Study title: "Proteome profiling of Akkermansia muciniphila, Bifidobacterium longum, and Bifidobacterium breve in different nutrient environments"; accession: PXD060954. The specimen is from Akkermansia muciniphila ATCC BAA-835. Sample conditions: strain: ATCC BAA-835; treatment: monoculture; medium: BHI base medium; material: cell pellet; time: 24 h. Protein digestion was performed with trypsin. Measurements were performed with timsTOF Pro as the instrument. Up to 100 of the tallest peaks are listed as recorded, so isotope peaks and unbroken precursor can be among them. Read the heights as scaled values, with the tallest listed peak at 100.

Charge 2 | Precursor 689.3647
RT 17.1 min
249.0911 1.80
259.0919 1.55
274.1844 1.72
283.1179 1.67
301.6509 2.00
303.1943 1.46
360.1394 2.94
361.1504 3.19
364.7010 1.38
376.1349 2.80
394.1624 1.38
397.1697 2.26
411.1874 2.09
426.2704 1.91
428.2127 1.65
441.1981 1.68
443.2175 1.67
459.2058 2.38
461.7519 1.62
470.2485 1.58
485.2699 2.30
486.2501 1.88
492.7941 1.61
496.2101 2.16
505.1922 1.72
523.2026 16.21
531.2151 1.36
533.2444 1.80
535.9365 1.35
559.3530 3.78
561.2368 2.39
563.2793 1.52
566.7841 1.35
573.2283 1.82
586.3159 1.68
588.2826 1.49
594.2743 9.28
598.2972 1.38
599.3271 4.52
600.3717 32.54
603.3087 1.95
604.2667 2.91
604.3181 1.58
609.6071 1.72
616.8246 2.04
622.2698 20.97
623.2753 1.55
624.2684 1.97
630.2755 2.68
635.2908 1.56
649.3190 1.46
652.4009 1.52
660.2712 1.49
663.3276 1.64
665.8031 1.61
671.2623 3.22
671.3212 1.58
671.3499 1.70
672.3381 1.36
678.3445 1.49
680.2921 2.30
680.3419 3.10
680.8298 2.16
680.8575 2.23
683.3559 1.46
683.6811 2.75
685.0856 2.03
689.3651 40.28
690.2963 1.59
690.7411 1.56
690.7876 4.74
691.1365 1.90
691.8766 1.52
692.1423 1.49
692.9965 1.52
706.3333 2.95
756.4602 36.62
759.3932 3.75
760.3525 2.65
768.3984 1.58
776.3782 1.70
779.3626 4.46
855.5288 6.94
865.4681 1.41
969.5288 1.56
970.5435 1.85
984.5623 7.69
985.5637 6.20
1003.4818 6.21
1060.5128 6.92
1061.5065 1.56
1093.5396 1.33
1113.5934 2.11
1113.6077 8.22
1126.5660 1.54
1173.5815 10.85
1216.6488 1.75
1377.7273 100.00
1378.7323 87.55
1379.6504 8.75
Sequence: YTEEVGVPSLVGK (near certain, 99%)
PTMs: none
Molecular formula: C62H100N14O21
Theoretical neutral mass: 1376.7187 Da
Error: -2.8 ppm
Share of listed intensity explained: 69%
Bond coverage: 5 of 12
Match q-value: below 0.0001
Organism: Akkermansia muciniphila
Measured neutral mass: 1376.715 Da
Ions assigned:
| m/z | ion |
|---|---|
| 600.3717 | y6 |
| 756.4602 | y8 |
| 855.5288 | y9 |
| 984.5623 | y10 |
| 492.7941 | y10 2+ |
| 1113.6077 | y11 |
| 394.1624 | b3 |
| 523.2026 | b4 |
| 622.2698 | b5 |
| 599.3271 | y12-NH3 2+ |
| 505.1922 | b4-H2O |
| 604.2667 | b5-H2O |
| 760.3525 | b7-H2O |
| 594.2743 | a5 |
| 680.8575 | prec-NH3 2+ |
| 689.3651 | prec 2+ |
| 1377.7273 | prec |
| 360.1394 | internal TEE |
| 459.2058 | internal TEEV |
| 623.2753 | b5 13C |
| 985.5637 | y10 13C |
| 1378.7323 | prec 13C |